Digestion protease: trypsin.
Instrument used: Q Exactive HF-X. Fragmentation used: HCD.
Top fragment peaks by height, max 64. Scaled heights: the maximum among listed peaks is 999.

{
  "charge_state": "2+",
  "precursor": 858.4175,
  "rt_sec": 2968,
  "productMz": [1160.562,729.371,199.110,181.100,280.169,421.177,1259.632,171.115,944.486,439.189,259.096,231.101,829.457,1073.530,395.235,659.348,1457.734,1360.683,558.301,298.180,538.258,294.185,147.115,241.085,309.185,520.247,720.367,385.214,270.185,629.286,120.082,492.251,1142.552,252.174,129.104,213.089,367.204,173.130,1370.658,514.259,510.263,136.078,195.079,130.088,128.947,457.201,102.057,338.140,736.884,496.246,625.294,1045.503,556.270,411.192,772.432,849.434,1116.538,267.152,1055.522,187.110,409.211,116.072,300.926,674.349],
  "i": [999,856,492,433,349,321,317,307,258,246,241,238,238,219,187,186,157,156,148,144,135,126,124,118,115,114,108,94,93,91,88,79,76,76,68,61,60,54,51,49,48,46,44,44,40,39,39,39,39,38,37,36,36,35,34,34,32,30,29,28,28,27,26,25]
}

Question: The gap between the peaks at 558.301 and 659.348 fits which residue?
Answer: The interval measures 101.047 and matches threonine (T), residue mass 101.048.

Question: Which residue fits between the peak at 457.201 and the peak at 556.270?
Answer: The distance between the peaks is 99.069, which fits the residue mass of valine (V), 99.068.

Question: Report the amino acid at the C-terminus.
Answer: K, lysine.

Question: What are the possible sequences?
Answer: EEPTVSEDGLTYTFK [0.99]

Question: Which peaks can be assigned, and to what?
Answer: 147.115 (y1 +K) | 294.185 (y2 +F) | 395.235 (y3 +T) | 558.301 (y4 +Y) | 659.348 (y5 +T) | 772.432 (y6 +L) | 829.457 (y7 +G) | 944.486 (y8 +D) | 1073.530 (y9 +E) | 1160.562 (y10 +S) | 1259.632 (y11 +V) | 1360.683 (y12 +T) | 1457.734 (y13 +P) | 729.371 (y13^2+) | 259.096 (b2 +EE) | 457.201 (b4 +PT) | 556.270 (b5 +V) | 129.104 (y1-H2O) | 130.088 (y1-NH3) | 1055.522 (y9-H2O) | 1142.552 (y10-H2O) | 720.367 (y13-H2O^2+) | 241.085 (b2-H2O) | 338.140 (b3-H2O) | 439.189 (b4-H2O) | 538.258 (b5-H2O) | 625.294 (b6-H2O) | 102.057 (a1) | 231.101 (a2) | 171.115 (int. GL) | 181.100 (int. PT-H2O) | 187.110 (int. VS) | 199.110 (int. PT) | 280.169 (int. PTV-H2O) | 298.180 (int. PTV) | 385.214 (int. PTVS) | 514.259 (int. PTVSE) | 629.286 (int. PTVSED) | 120.082 (imm F) | 136.078 (imm Y)

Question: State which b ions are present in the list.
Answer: b2, b4 and b5.

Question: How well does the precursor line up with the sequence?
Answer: The deviation from the calculated m/z of 858.4042 is +15.5 ppm.

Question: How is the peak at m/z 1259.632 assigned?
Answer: m/z 1259.632 = y11; the last 11 residues (VSEDGLTYTFK), charge 1+.

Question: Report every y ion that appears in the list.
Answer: y1, y2, y3, y4, y5, y6, y7, y8, y9, y10, y11, y12 and y13.